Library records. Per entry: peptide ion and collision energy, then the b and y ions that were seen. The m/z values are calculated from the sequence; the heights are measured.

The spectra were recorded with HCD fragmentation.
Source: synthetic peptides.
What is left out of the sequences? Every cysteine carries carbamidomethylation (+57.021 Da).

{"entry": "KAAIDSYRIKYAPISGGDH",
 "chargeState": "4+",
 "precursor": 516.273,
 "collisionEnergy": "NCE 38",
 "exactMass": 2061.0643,
 "mzs": [156.077, 200.139, 236.593, 271.104, 271.176, 328.125, 341.661, 384.261, 385.147, 453.246, 460.926, 472.179, 493.277, 499.287, 509.788, 573.835, 585.263, 655.367, 682.315, 690.885, 753.353, 782.399, 839.913, 1018.568],
 "intensities": [94, 5, 2, 17, 4, 13, 13, 3, 30, 4, 1, 100, 2, 3, 2, 5, 19, 2, 12, 5, 2, 1, 2, 4],
 "annotation": ["y1", "b2", "y5++", "y2", "b3", "y3", "y7++", "b4", "y4", "b8++", "b12+++", "y5", "b13+++", "b5", "b9++", "b10++", "y6", "b11++", "y7", "b12++", "y8", "y14++", "y15++", "b9"]}

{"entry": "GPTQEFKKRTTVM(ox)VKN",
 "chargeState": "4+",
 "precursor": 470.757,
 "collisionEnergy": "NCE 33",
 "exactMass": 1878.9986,
 "mzs": [133.061, 155.081, 256.129, 261.156, 360.224, 384.188, 407.576, 456.599, 458.589, 482.766, 499.613, 507.260, 513.230, 540.624, 542.299, 546.813, 575.982, 583.322, 608.333, 610.861, 684.395, 687.380, 707.376, 748.916, 760.898, 810.432, 812.946, 863.469],
 "intensities": [56, 37, 5, 16, 4, 2, 2, 11, 1, 2, 4, 6, 1, 2, 12, 12, 100, 3, 6, 9, 14, 5, 1, 18, 5, 2, 3, 2],
 "annotation": ["y1", "b2", "b3", "y2", "y3", "b4", "y10+++", "y11+++", "b12+++", "y8++", "y12+++", "y4", "b5", "b14+++", "y13+++", "y9++", "y14+++", "b15+++", "y15+++", "y10++", "y11++", "b12++", "y6", "y12++", "b13++", "b14++", "y13++", "y14++"]}

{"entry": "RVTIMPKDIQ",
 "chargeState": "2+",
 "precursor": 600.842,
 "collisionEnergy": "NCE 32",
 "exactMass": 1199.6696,
 "mzs": [147.076, 260.160, 357.224, 375.187, 470.309, 471.265, 503.282, 527.807, 600.335, 601.349, 698.402, 731.376, 826.497, 941.524, 1054.608],
 "intensities": [33, 13, 2, 1, 11, 58, 2, 19, 19, 100, 2, 2, 13, 25, 4],
 "annotation": ["y1", "y2", "b3", "y3", "b4", "b8++", "y4", "b9++", "y5", "b5", "b6", "y6", "b7", "b8", "b9"]}

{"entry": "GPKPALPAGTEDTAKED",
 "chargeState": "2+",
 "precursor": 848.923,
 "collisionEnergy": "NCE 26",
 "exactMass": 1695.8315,
 "mzs": [155.081, 283.176, 380.229, 391.182, 451.266, 462.219, 563.267, 564.350, 653.836, 678.294, 707.838, 717.883, 732.440, 771.886, 782.404, 965.406, 1133.496, 1235.627, 1246.580, 1306.664, 1414.670],
 "intensities": [43, 89, 5, 21, 13, 7, 16, 100, 10, 9, 9, 23, 7, 34, 59, 9, 92, 8, 16, 23, 67],
 "annotation": ["b2", "b3", "b4", "y3", "b5", "y4", "y5", "b6", "b14++", "y6", "y14++", "b15++", "b8", "y15++", "b16++", "y9", "y11", "b13", "y12", "b14", "y14"]}

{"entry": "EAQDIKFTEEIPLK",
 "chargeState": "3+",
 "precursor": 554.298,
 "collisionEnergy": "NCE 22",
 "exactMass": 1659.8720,
 "mzs": [147.113, 201.087, 260.197, 357.250, 364.713, 415.237, 444.173, 470.334, 488.771, 552.819, 557.257, 599.376, 609.361, 666.874, 728.419, 730.903, 766.422, 829.467, 976.535],
 "intensities": [4, 7, 1, 38, 4, 11, 3, 16, 6, 100, 2, 33, 31, 98, 42, 40, 7, 20, 8],
 "annotation": ["y1", "b2", "y2", "y3", "y6++", "y7++", "b4", "y4", "y8++", "y9++", "b5", "y5", "y10++", "y11++", "y6", "y12++", "y13++", "y7", "y8"]}